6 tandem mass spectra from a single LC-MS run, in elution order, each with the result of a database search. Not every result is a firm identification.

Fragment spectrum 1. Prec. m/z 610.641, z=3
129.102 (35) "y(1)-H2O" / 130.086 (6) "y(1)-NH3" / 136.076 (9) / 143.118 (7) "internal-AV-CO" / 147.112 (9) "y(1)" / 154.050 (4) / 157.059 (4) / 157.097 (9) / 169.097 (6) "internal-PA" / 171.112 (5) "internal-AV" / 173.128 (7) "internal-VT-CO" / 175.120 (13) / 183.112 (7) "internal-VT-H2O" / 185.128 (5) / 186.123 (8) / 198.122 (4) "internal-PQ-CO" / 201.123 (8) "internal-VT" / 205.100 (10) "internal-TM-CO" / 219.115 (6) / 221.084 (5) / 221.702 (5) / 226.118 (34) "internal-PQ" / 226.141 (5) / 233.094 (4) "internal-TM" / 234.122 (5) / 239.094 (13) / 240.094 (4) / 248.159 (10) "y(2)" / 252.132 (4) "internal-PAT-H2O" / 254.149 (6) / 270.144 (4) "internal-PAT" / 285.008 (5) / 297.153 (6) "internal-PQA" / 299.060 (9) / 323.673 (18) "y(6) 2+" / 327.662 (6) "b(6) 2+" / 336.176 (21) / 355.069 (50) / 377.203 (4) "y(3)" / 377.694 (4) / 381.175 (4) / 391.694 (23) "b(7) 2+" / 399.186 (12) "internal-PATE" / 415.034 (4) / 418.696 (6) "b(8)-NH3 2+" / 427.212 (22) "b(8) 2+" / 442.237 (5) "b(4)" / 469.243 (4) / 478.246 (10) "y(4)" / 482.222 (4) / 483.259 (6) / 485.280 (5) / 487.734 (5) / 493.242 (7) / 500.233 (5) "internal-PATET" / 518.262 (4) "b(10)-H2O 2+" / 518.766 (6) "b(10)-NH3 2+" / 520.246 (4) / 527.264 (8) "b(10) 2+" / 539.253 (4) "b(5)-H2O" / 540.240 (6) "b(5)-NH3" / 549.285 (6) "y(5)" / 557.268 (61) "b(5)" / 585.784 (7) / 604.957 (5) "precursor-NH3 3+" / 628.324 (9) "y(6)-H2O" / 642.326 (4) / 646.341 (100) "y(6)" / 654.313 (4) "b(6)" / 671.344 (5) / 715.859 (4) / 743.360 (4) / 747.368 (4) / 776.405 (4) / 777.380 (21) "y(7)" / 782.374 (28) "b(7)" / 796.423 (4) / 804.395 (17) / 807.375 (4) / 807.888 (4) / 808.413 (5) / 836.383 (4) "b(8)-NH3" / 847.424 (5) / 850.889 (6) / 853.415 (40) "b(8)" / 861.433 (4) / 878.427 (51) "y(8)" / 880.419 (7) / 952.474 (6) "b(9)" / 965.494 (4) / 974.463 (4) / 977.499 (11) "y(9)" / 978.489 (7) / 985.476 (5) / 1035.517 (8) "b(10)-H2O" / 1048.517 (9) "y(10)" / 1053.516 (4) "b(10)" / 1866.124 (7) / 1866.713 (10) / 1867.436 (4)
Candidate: KQNADPQAVTMPATETK, probability 0.99
Modified residues: none
Chemical formula: C76H128N22O28S
Neutral mass: 1828.901 Da

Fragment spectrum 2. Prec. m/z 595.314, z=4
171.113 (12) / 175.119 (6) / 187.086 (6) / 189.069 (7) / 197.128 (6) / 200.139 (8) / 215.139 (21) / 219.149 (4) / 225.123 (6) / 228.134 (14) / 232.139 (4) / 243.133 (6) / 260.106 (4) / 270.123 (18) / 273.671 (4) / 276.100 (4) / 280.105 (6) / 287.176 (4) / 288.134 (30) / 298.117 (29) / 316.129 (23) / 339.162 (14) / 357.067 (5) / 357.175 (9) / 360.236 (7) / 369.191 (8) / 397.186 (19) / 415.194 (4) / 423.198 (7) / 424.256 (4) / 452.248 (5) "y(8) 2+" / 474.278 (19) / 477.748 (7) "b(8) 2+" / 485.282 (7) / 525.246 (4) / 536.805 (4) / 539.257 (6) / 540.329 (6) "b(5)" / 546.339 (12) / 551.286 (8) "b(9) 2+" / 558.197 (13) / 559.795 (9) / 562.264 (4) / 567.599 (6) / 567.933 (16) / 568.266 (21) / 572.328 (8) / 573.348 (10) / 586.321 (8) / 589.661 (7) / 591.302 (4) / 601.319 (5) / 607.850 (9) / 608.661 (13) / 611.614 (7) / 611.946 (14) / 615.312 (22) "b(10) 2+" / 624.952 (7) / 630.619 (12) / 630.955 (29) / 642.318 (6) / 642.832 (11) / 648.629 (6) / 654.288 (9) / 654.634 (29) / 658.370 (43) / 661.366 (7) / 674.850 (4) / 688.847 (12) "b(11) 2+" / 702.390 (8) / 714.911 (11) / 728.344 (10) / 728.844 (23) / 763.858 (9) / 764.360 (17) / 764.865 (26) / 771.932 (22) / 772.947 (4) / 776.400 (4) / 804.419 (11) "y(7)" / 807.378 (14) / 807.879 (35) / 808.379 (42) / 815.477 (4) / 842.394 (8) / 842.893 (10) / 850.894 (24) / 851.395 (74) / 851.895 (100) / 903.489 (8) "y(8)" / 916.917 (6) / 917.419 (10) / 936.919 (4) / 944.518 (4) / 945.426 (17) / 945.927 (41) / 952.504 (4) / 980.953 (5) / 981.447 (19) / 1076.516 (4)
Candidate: RAQLAHYNFQFVVGQKEQSK, probability 0.90
Modified residues: none
Chemical formula: C107H164N32O30
Neutral mass: 2377.227 Da
Probable co-eluting peptide: ELNITAAKEIEVGGGRK, charge 3, m/z 595.67; its peaks: 243.133 is b(2); 357.175 is b(3); 360.236 is y(3); 474.278 is y(5); 573.348 is y(6); 702.390 is y(7); 815.477 is y(8); 944.518 is y(9)

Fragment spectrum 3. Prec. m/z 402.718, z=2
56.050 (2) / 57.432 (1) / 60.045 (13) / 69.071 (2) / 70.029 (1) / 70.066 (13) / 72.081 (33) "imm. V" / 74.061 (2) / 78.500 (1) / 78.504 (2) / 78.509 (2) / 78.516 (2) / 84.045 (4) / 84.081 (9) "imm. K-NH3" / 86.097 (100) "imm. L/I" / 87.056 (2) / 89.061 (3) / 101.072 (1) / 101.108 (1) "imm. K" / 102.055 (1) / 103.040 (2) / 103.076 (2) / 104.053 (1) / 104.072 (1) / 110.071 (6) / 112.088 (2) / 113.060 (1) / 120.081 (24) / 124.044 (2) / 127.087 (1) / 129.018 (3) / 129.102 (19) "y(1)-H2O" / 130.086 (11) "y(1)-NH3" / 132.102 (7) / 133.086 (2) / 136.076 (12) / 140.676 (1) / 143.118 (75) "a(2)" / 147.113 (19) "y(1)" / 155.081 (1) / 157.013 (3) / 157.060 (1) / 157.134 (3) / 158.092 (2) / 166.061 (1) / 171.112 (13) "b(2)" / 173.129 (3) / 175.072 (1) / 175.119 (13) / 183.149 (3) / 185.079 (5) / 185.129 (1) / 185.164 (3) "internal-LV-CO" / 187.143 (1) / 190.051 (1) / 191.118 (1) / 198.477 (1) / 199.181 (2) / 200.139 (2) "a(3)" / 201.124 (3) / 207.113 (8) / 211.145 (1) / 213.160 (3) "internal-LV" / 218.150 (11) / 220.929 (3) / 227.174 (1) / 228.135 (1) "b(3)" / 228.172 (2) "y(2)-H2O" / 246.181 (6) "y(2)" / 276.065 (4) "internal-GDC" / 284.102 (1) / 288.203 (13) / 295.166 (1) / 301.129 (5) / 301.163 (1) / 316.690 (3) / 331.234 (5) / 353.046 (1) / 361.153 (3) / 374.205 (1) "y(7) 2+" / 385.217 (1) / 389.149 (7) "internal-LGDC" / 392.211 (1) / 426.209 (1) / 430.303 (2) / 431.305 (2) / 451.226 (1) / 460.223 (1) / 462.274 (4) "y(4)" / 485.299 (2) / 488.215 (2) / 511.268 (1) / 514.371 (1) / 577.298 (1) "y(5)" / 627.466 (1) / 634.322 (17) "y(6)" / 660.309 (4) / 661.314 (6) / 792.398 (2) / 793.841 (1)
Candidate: GLGDCLVK, probability 0.99
Modified residues: none
Chemical formula: C34H61N9O11S
Neutral mass: 803.421 Da

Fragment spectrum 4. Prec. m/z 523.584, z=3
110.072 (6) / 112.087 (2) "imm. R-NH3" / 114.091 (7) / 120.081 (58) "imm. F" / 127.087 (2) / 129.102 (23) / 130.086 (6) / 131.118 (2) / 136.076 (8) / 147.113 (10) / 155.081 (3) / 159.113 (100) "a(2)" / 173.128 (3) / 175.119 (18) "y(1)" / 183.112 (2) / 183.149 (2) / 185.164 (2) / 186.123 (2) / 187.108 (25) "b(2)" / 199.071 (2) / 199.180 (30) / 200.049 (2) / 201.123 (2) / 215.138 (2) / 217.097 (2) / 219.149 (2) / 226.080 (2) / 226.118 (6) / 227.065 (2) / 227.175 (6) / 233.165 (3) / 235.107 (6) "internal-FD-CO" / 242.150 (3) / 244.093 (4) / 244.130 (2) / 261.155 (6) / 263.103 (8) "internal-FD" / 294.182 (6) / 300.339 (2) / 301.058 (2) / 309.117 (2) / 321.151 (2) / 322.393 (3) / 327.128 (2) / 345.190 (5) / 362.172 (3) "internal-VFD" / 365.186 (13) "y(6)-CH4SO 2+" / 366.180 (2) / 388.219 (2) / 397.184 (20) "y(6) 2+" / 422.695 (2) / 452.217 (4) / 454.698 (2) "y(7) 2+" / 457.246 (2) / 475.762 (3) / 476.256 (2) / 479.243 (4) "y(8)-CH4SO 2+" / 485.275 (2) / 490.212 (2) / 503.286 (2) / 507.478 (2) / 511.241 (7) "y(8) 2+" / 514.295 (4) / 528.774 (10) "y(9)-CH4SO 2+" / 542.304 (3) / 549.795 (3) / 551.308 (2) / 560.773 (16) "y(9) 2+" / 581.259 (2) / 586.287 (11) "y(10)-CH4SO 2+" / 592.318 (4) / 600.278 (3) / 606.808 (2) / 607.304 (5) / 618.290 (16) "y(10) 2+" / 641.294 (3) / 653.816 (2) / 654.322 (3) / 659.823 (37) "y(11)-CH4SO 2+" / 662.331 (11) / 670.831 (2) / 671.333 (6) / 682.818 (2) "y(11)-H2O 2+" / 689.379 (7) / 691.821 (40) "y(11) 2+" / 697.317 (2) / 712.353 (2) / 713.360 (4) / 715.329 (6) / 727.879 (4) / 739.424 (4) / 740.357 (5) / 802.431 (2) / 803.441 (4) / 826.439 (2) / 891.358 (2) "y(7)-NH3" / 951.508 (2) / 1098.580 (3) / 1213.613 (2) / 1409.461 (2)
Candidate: SVFDVLDGEEM(ox)RR, probability 0.99
Modified residues: oxidation on M11
Chemical formula: C65H105N19O24S
Neutral mass: 1567.730 Da

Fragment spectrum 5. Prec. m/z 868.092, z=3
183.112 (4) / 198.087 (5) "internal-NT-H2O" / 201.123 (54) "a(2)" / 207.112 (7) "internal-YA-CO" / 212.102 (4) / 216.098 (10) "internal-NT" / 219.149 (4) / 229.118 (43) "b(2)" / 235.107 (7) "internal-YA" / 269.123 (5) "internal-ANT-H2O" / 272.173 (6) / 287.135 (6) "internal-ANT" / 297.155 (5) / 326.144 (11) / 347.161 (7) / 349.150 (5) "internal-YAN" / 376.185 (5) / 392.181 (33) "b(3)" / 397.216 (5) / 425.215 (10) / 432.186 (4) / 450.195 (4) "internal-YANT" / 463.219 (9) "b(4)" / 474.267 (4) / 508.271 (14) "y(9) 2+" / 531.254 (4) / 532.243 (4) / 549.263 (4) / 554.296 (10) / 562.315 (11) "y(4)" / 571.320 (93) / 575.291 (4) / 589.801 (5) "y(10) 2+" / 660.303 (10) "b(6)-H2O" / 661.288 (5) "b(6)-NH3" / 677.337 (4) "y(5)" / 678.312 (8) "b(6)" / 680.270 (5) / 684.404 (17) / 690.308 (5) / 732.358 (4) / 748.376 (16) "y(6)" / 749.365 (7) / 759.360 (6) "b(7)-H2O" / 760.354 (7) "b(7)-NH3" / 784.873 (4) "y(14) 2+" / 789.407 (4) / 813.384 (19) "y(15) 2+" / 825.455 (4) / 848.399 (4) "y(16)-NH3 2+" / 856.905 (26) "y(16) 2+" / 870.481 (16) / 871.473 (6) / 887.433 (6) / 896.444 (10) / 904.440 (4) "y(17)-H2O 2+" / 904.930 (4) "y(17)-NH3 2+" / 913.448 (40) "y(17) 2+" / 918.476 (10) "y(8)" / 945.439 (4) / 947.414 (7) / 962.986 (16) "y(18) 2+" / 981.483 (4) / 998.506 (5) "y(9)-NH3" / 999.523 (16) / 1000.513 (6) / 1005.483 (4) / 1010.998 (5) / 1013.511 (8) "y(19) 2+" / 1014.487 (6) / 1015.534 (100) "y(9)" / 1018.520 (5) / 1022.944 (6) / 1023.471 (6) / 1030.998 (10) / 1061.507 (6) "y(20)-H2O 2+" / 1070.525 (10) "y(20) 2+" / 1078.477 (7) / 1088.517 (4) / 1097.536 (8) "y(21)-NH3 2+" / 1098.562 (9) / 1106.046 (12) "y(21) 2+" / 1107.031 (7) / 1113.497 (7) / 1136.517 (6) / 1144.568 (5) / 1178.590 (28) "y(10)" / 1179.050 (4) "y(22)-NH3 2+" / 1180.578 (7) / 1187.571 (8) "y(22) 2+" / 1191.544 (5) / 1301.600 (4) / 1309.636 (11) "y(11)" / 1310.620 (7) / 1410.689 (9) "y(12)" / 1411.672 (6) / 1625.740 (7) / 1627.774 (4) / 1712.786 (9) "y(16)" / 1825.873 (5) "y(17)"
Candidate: DLYANTVLSGGTTMYPGIADRMQK, probability 0.99
Modified residues: none
Chemical formula: C112H180N30O37S2
Neutral mass: 2601.254 Da

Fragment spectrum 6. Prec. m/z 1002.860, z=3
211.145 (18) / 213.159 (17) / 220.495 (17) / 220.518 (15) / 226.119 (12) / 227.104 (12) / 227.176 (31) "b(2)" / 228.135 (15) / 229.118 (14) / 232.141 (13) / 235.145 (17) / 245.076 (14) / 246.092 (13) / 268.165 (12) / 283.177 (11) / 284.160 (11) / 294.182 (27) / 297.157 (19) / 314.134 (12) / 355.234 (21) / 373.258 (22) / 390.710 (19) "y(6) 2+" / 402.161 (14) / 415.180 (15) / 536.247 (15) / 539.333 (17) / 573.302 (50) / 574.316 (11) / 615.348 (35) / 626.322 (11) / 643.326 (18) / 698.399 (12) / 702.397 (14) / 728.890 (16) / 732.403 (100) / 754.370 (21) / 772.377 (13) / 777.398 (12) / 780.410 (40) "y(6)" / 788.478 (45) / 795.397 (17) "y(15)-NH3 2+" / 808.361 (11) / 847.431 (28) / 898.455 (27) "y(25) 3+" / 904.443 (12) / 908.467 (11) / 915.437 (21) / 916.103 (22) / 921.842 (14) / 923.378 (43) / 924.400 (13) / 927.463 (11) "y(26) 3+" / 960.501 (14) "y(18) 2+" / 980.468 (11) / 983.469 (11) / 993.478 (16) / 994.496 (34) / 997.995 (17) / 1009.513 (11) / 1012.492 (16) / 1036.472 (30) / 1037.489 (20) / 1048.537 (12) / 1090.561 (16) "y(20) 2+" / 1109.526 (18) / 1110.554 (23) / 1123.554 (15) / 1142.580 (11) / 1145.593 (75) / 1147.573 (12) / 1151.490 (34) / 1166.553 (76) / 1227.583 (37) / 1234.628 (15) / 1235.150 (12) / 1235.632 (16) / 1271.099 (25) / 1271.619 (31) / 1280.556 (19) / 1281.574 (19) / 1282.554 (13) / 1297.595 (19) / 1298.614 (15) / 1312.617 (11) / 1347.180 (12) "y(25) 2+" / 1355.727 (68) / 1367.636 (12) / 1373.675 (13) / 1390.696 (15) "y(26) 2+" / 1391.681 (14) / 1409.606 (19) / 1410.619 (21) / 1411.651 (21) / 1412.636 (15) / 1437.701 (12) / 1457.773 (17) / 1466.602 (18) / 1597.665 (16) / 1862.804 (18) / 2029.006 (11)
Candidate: LISPESTVM(ox)LLEAQAATGGIIDPHRNEK, probability 0.60
Neutral mass: 3005.558 Da
Probable co-eluting peptide: TRYDSGQDLDEEGMNMGDFDPNNIFK, charge 3, m/z 1003.43; its peaks: 294.182 is y(2); 536.247 is b(4); 732.403 is y(6); 808.361 is b(7); 847.431 is y(7); 994.496 is y(8); 1036.472 is b(9); 1109.526 is y(9); 1151.490 is b(10); 1166.553 is y(10); 1297.595 is y(11); 1466.602 is b(13)

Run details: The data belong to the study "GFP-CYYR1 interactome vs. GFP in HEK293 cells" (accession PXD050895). Sample source (organism): Homo sapiens. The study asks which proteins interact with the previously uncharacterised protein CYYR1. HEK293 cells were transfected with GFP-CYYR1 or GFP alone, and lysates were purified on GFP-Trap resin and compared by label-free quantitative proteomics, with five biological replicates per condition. Conditions of this sample: strain: HEK293; material: cell lysate; extract: GFP-Trap affinity pull-down. The digestion used trypsin. Instrument: Q Exactive HF-X (fragmentation by HCD).